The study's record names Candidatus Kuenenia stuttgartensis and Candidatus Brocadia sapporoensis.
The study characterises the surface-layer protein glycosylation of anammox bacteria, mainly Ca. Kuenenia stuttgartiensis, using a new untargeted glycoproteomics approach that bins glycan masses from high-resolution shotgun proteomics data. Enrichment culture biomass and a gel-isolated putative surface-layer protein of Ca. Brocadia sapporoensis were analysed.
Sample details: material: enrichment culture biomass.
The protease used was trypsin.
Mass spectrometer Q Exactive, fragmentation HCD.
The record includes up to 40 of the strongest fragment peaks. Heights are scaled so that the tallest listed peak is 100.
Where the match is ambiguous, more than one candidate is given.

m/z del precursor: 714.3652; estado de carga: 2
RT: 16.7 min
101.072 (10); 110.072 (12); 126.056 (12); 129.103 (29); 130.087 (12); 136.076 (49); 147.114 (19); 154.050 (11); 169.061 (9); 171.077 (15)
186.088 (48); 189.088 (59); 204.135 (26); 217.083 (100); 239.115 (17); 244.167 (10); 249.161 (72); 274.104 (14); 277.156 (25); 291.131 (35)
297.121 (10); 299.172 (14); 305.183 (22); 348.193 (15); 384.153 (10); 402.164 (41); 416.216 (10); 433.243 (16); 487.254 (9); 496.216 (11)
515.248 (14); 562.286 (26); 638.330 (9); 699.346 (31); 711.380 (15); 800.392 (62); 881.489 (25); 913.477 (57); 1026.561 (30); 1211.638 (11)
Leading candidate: SEGQIITHEQTGK [confident, 99%]
Modified residues: none; Calculated monoisotopic mass: 1426.7052 Da; Error: +7.4 ppm; Matched intensity: 70%; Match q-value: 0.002; Termini: one end was not made by the enzyme; Order not fixed by the main ion series: S1-E2
What each peak is: 147.114 = y1, 204.135 = y2, 305.183 = y3, 433.243 = y4, 562.286 = y5, 699.346 = y6, 800.392 = y7, 913.477 = y8, 1026.561 = y9, 1211.638 = y11, 217.083 = b2, 274.104 = b3, 402.164 = b4, 515.248 = b5, 129.103 = y1-H2O, 130.087 = y1-NH3, 416.216 = y4-NH3, 384.153 = b4-H2O, 189.088 = a2, 487.254 = a5, 186.088 = int(GQ), 239.115 = int(TH), 299.172 = int(GQI), 496.216 = int(THEQ), 101.072 = immonium Q, 110.072 = immonium H